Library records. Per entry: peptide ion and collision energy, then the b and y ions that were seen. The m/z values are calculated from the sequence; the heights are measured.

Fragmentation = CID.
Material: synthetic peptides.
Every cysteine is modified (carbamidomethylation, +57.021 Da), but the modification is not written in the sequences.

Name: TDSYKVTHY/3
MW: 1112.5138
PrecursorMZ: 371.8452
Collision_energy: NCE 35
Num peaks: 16
182.081 9 y1
217.082 19 b2
260.132 7 y4^2
298.140 2 b5^2
304.114 1 b3
319.140 1 y2
324.179 3 y5^2
347.674 2 b6^2
405.711 6 y6^2
420.188 6 y3
449.227 100 y7^2
467.177 10 b4
506.740 50 y8^2
519.256 9 y4
595.272 2 b5
647.351 2 y5

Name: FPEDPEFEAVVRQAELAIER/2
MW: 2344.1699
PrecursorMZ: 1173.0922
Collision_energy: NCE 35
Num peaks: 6
601.367 2 y5
677.894 1 y12^2
815.949 2 y14^2
929.505 100 y8
986.510 6 y17^2
1051.032 3 y18^2

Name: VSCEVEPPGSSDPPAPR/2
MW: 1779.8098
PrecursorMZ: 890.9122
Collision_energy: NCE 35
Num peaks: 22
272.172 2 y2
440.262 2 y4
476.181 6 b4
537.314 38 y5
539.270 3 y11^2
575.249 6 b5
652.341 1 y6
704.292 30 b6
739.373 2 y7
797.862 3 y15^2
801.345 2 b7
826.405 2 y8
883.427 1 y9
955.419 1 b9
980.480 4 y10
1042.451 3 b10
1077.532 100 y11
1129.483 1 b11
1206.575 16 y12
1244.510 15 b12
1305.643 3 y13
1509.653 3 b15

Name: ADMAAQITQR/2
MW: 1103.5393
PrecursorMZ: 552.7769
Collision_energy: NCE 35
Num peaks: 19
175.119 16 y1
187.071 3 b2
303.178 28 y2
318.112 19 b3
323.188 3 y5^2
358.706 3 y6^2
389.149 28 b4
394.225 8 y7^2
404.225 78 y3
460.186 100 b5
517.309 60 y4
588.245 29 b6
645.368 71 y5
701.329 59 b7
716.405 77 y6
787.442 32 y7
802.376 22 b8
918.483 6 y8
930.435 18 b9